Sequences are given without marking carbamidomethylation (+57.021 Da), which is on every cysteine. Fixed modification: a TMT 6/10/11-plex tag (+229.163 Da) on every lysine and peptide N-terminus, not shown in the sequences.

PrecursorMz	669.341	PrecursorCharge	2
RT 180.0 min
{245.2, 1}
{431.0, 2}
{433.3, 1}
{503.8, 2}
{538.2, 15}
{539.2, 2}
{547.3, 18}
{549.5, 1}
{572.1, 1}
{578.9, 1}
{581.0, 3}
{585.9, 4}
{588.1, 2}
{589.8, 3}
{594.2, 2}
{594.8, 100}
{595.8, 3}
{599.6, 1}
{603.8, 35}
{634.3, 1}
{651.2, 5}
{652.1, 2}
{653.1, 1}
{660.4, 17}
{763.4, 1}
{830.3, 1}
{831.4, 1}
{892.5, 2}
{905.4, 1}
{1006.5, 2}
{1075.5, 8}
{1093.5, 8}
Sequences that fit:
1. FQEEENSLL (90%)
Theoretical neutral mass: 1336.6714 Da | Matched intensity: 15% | Bond coverage: 3 of 8 | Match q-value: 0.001 | Organism: Rattus norvegicus | Precursor neutral mass: 1336.667 Da | Cleavage: one end was not made by the enzyme
Fragment annotation:
{245.2, 1} y(2)
{431.0, 2} ?
{433.3, 1} ?
{503.8, 2} ?
{538.2, 15} ?
{539.2, 2} ?
{547.3, 18} ?
{549.5, 1} ?
{572.1, 1} ?
{578.9, 1} ?
{581.0, 3} ?
{585.9, 4} ?
{588.1, 2} ?
{589.8, 3} ?
{594.2, 2} ?
{594.8, 100} ?
{595.8, 3} ?
{599.6, 1} ?
{603.8, 35} ?
{634.3, 1} ?
{651.2, 5} ?
{652.1, 2} ?
{653.1, 1} ?
{660.4, 17} precursor-H2O(2+)
{763.4, 1} ?
{830.3, 1} ?
{831.4, 1} ?
{892.5, 2} b(5)
{905.4, 1} ?
{1006.5, 2} b(6)
{1075.5, 8} b(7)-H2O
{1093.5, 8} b(7)

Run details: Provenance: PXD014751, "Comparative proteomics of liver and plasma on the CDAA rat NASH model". In terms of species, the sample is from Rattus norvegicus. Conditions of this sample: strain: Han Wistar (RjHan:WI); time: 12 weeks on diet; diet: CDAA and CSAA animals mixed in one TMT plex. Digestion: trypsin. Precursors were fragmented using CID; instrument: Orbitrap Fusion Lumos. The fragment scans are low resolution (about ±0.5 m/z).